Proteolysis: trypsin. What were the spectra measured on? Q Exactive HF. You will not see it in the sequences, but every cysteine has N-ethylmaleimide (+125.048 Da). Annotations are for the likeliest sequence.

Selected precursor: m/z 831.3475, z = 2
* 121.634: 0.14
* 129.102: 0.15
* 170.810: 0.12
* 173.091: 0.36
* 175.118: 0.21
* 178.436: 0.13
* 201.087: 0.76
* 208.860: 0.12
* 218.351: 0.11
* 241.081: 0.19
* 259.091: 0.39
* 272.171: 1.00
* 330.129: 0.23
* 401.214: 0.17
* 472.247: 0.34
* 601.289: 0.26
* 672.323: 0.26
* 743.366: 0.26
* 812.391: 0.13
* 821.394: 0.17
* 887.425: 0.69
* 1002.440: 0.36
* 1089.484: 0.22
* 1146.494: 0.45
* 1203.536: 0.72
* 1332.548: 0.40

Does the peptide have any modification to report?
The answer is no.

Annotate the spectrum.
| m/z | ion |
|---|---|
| 175.118 | y1 |
| 272.171 | y2 |
| 401.214 | y3 |
| 472.247 | y4 |
| 601.289 | y5 |
| 672.323 | y6 |
| 743.366 | y7 |
| 887.425 | y9 |
| 1002.440 | y10 |
| 1089.484 | y11 |
| 1146.494 | y12 |
| 1203.536 | y13 |
| 1332.548 | y14 |
| 201.087 | b2 |
| 330.129 | b3 |
| 812.391 | y8-H2O |
| 173.091 | a2 |
| 241.081 | internal EE-H2O |
| 259.091 | internal EE |

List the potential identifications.
  AEEEGGSDGSAAEAEPR (prob. 99%)

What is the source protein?
Eukaryotic translation initiation factor 3 subunit B (Eif3b, Q4G061), residues 108 to 124.

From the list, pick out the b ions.
b2 and b3.